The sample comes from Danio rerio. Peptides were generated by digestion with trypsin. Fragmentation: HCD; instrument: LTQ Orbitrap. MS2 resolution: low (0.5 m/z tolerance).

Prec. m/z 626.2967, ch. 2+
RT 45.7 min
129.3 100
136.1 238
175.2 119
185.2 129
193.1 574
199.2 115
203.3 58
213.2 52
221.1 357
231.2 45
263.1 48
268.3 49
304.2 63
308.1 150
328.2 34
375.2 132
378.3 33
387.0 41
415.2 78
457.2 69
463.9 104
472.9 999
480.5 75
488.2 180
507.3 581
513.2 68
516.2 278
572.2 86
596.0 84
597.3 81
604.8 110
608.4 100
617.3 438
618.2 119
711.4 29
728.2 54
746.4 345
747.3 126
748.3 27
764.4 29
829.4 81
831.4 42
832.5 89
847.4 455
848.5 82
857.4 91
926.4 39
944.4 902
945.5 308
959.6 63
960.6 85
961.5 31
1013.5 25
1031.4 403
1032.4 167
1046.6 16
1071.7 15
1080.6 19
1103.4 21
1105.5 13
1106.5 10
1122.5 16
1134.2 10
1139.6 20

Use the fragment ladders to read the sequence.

The precursor m/z of 626.2967 at charge 2+ translates to a neutral mass of 1250.579 Da.

Take water plus a proton (19.018) as the start and read the y series from the C-terminus:
y1 175.2: +156.2 = R
y2 304.2: +129.0 = E
y3 375.2: +71.0 = A
y? 746.4: +371.2 = an unassigned stretch
y? 847.4: +101.0 = T
y? 944.4: +97.0 = P
y? 1031.4: +87.0 = S
Difference between MH+ and the last y ion: 220.2 = a gap that could be G + Y

Reading from the N-terminal end, the b series starts at a proton (1.007):
b2 221.1: +220.1 = a gap that could be G + Y
b3 308.1: +87.0 = S
b? 764.4: +456.3 = an unassigned stretch

Across the two ladders, b 764.4 to the complement of y 746.4: 258.2 = possibly E + E
Across the two ladders, b 764.4 to the complement of y 375.2: 113.0 = L/I

Sequence with mass gaps: <gap 220.1>SPT<gap 258.2>LAER. Each L may be isoleucine.

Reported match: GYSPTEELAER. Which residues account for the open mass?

220.1: GY, 220.085 by calculation
258.2: EE, 258.085 by calculation
Whole peptide: calculated 1250.578 Da, measured 1250.579.

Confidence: high, 99%
Peak annotations:
y1	175.2
y2	304.2
y3	375.2
y6	746.4
y7	847.4
y8	944.4
y8++	472.9
y9	1031.4
y9++	516.2
b2	221.1
b3	308.1
b7	764.4
y7-H2O	829.4
y7-H2O++	415.2
y8-H2O	926.4
y8-H2O++	463.9
y9-H2O	1013.5
y9-H2O++	507.3
b4-H2O	387.0
a2	193.1
y4 or b5-H2O	488.2
immonium Y	136.1
y6 isotope	747.3
y7 isotope	848.5
y8 isotope	945.5
y9 isotope	1032.4